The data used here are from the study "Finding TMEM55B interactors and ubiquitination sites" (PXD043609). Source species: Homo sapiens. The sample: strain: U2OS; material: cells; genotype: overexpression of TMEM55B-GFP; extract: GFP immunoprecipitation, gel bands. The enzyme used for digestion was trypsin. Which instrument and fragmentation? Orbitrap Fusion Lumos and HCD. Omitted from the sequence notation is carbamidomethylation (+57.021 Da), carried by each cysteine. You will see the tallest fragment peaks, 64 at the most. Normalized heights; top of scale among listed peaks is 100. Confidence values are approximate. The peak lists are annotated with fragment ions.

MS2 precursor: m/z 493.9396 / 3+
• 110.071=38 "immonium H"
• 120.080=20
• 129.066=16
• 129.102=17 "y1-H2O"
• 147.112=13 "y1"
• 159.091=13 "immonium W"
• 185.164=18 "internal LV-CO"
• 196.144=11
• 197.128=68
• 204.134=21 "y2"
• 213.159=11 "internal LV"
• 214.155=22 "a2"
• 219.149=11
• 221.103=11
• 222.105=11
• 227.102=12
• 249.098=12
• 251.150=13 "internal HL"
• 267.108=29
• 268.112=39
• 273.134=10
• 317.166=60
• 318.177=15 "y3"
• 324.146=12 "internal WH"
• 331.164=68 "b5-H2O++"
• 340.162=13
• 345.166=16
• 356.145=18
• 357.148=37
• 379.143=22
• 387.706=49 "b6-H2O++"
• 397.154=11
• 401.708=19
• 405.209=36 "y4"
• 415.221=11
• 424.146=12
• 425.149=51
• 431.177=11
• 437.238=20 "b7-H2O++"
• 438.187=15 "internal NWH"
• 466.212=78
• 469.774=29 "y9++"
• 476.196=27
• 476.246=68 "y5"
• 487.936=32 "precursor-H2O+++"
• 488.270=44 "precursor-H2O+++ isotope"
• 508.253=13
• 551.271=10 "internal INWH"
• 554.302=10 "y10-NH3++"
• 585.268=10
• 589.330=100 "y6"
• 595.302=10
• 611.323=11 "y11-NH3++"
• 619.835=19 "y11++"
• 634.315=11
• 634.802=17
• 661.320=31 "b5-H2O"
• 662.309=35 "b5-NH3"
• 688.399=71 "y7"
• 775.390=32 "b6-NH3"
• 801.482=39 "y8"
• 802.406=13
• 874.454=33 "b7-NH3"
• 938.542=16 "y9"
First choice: QINWHLVLASNGK (0.99)
Calculated monoisotopic mass: 1478.7994 Da
Error: -1.6 ppm
Cleavages seen: 10 of 12
Protein: NBAS subunit of NRZ tethering complex (NBAS, A2RRP1)
Location: 87-99
Organism: Homo sapiens
Observed mass: 1478.797 Da
Order not fixed by the main ion series: Q1-I2, N3-W4